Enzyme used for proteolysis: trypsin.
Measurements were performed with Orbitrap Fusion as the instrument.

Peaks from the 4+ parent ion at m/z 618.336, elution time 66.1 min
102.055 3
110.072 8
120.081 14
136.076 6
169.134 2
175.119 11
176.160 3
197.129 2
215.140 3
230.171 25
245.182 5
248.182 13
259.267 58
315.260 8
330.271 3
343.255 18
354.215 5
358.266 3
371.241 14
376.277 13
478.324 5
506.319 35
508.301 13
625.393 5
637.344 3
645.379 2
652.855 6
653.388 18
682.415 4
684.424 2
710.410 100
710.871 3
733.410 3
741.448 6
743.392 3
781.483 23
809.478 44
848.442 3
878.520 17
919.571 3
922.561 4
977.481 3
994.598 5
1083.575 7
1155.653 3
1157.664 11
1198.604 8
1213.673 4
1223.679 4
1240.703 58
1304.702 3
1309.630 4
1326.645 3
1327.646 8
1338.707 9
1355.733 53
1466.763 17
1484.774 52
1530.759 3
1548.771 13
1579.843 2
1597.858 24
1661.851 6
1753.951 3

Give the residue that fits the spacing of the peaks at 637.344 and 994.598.
The peaks are 357.254 apart, matching lysine (K) with a TMT 6/10/11-plex tag with residue mass 357.258.

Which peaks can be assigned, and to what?
y1 at 175.119; y3 at 371.241; y4 at 508.301; y5 at 637.344; y6 at 994.598; y7 at 1157.664; y8 at 1304.702; y8²⁺ at 652.855; y10 at 1548.771; y11 at 1661.851; b1 at 343.255; b2 at 506.319; b3 at 653.388; b4 at 710.410; b5 at 809.478; b6 at 922.561; y3-NH3 at 354.215; y8-CH4SO at 1240.703; y9-CH4SO at 1355.733; y10-CH4SO at 1484.774; y10-H2O at 1530.759; y11-CH4SO at 1597.858; y13-CH4SO at 1753.951; a1 at 315.260; a2 at 478.324; a3 at 625.393; a4 at 682.415; a5 at 781.483; internal PV-CO at 169.134; internal PV at 197.129; immonium E at 102.055; immonium H at 110.072; immonium F at 120.081; immonium Y at 136.076; whole tag at 230.171

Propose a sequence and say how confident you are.
[TMT6plex]-LYFGVIEN[Deamidated]M[Oxidation]YK[TMT6plex]EHPVR (confidence 98%)

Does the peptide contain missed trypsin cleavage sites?
Cleavage did not occur after K11; the total is 1.

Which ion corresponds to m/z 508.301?
That's y4 at m/z 508.301, in other words the last 4 residues (HPVR), charge 1+.

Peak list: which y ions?
y1, y3, y4, y5, y6, y7, y8, y10 and y11.

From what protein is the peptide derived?
Uncharacterized zinc protease YmfH (ymfH, O31766), residues 155 to 170.